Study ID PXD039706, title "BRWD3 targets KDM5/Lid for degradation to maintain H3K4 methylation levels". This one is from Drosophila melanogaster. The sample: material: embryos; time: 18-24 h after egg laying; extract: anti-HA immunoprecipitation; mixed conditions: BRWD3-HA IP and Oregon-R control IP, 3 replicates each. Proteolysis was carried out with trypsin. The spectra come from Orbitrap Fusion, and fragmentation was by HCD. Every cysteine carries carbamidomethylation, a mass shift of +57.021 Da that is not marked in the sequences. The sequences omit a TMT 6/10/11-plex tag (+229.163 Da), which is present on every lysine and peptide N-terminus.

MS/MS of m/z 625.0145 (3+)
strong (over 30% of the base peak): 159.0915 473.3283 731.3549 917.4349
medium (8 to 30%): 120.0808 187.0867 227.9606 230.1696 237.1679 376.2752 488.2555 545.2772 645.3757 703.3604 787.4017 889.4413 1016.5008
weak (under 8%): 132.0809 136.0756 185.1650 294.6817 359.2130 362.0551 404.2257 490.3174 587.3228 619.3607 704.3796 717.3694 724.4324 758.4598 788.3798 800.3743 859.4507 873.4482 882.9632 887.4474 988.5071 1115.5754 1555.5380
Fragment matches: y1 +K (376.2752); y2 +P (473.3283); y2++ (237.1679); y3++ +D (294.6817); y4 +G (645.3757); y5 +I (758.4598); b1 +E (359.2130); b2 +E (488.2555); b3 +G (545.2772); b4 +W (731.3549); b5 +W (917.4349); b6 +V (1016.5008); b7 +V (1115.5754); a4 (703.3604); a5 (889.4413); a6 (988.5071); W immonium (159.0915); intact tag (230.1696)
Possible sequences:
* EEGWWVVIGDPK (prob. 99%)
Modified residues: only the fixed ones; Elemental formula: C83[13C]8H135N17[15N]2O23; Intensity explained: 75%; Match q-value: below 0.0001; Organism: Drosophila melanogaster; Measured neutral mass: 1872.022 Da